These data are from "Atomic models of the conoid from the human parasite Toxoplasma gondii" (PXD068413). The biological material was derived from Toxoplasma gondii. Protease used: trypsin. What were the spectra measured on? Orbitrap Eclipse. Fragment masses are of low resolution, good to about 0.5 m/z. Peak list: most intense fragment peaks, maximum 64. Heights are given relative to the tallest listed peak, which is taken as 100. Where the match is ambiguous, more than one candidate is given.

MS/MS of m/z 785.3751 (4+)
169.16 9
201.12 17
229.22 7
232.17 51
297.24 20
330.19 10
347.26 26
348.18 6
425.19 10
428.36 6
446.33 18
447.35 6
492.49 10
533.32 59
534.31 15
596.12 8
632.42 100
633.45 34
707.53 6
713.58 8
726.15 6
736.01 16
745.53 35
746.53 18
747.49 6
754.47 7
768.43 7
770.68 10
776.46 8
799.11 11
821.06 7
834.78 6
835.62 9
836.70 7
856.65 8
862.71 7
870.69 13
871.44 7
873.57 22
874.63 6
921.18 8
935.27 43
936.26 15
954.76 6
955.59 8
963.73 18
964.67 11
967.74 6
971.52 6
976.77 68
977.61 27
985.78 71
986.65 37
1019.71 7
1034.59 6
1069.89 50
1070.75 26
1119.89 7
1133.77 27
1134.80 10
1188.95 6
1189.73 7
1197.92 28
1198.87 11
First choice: DLTTAETFHWEHAEAETPAQQIVSVN[Deamidated]GR [0.99]
PTMs: deamidation on N26
Calculated mass: 3137.4690 Da
Intensity explained: 66%
Cleavages seen: 14 of 27
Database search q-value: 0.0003
From protein: Cytochrome C oxidase subunit IIa, putative (TGME49_226590, S8EUP1)
Location: 173-200
Organism: Toxoplasma gondii
Measured neutral mass: 3137.471 Da
Peak identities:
169.16 9 ?
201.12 17 a2
229.22 7 b2
232.17 51 y2
297.24 20 ?
330.19 10 b3 or y3-NH3
347.26 26 y3
348.18 6 ?
425.19 10 ?
428.36 6 ?
446.33 18 y4
447.35 6 y4 isotope
492.49 10 ?
533.32 59 y5
534.31 15 y5 isotope
596.12 8 ?
632.42 100 y6
633.45 34 y6 isotope
707.53 6 ?
713.58 8 ?
726.15 6 ?
736.01 16 y14++
745.53 35 y7
746.53 18 y7 isotope
747.49 6 ?
754.47 7 ?
768.43 7 ?
770.68 10 b13++
776.46 8 ?
799.11 11 b21+++
821.06 7 ?
834.78 6 ?
835.62 9 ?
836.70 7 ?
856.65 8 ?
862.71 7 ?
870.69 13 b15++
871.44 7 ?
873.57 22 y8
874.63 6 y8 isotope
921.18 8 ?
935.27 43 b16++
936.26 15 ?
954.76 6 ?
955.59 8 ?
963.73 18 ?
964.67 11 ?
967.74 6 ?
971.52 6 ?
976.77 68 b17-H2O++
977.61 27 ?
985.78 71 b17++
986.65 37 ?
1019.71 7 ?
1034.59 6 ?
1069.89 50 b19++
1070.75 26 ?
1119.89 7 ?
1133.77 27 b20++
1134.80 10 ?
1188.95 6 ?
1189.73 7 ?
1197.92 28 b21++
1198.87 11 ?